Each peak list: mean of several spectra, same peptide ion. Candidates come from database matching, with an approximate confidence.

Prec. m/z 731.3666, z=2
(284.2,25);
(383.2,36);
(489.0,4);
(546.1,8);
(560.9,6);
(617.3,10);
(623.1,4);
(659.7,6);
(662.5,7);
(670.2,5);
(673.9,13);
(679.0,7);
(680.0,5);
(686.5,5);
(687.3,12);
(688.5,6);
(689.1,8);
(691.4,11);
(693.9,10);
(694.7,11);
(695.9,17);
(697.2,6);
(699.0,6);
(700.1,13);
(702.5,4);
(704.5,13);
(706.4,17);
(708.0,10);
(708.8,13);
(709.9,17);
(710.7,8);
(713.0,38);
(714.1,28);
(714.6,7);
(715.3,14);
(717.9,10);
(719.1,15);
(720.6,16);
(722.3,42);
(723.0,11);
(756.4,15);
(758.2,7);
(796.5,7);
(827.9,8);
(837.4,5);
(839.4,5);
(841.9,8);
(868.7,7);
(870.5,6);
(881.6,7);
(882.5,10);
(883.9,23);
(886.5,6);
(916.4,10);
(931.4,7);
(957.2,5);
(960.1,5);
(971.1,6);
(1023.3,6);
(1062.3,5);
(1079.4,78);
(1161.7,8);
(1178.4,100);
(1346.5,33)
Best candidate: YLEADNPLYVPAP (99%)
Mods: none; Molecular formula: C69H100N14O21; Backbone bonds with an ion: 6 of 12; Protein: Pdp3-interacting factor 2 (ptf2, O60127); Position in protein: 114-126; Order not fixed by the main ion series: Y1-D5, P7-L8, P11-A12
Fragment matches: 284.2: y3 | 383.2: y4 | 546.1: y5 | 706.4: b6 | 722.3: precursor-H2O²⁺ | 756.4: y7 | 870.5: y8 | 916.4: b8 | 1079.4: b9 | 1161.7: b10-NH3 | 1178.4: b10 | 1346.5: b12

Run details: This sample is of Schizosaccharomyces pombe origin. Fragment ions were generated by CID. MS2 resolution: low (0.5 m/z tolerance).